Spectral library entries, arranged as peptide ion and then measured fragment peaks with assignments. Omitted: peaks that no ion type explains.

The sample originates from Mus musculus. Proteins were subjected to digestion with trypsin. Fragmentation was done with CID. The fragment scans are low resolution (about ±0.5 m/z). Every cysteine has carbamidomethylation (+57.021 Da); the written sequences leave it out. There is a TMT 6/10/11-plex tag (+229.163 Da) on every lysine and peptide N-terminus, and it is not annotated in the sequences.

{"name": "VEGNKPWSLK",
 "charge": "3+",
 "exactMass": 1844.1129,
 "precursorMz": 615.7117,
 "m_z": [329.2, 376.2, 458.3, 489.4, 493.8, 533.2, 576.3, 609.7, 629.2, 678.9, 694.4, 735.2, 758.8, 859.3, 860.4],
 "intensity": [117, 298, 207, 120, 999, 329, 220, 854, 85, 224, 487, 243, 347, 526, 91],
 "ann": ["b_1", "y_1", "b_2", "y_2", "b_5++", "b_6-H2O++", "y_3", "precursor-H2O+++", "b_4", "b_8++", "y_8++", "b_9++", "y_9++", "y_5", "y_5 isotope"]}
Confidence in the match: 99%

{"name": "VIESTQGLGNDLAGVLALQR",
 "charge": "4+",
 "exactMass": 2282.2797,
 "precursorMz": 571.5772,
 "m_z": [416.0, 442.1, 444.2, 472.7, 487.1, 529.3, 613.8, 670.4, 699.0, 756.2, 759.3, 762.8, 842.6],
 "intensity": [211, 42, 115, 252, 288, 759, 528, 165, 999, 111, 57, 171, 177],
 "ann": ["y_3", "b_2", "b_6++", "b_7++", "y_4", "b_8++", "y_12++", "y_13++", "y_14++", "y_7", "b_5", "y_15++", "b_15++"]}
Confidence in the match: 99%

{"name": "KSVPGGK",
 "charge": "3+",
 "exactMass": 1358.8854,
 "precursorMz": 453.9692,
 "m_z": [294.2, 376.2, 387.0, 436.2, 448.1, 490.3, 587.3],
 "intensity": [386, 123, 999, 291, 684, 73, 103],
 "ann": ["y_4++ or b_1++", "y_1", "y_6++ or b_3++", "b_4++", "precursor-H2O+++", "y_3", "y_4 or b_1"]}
Confidence in the match: 95%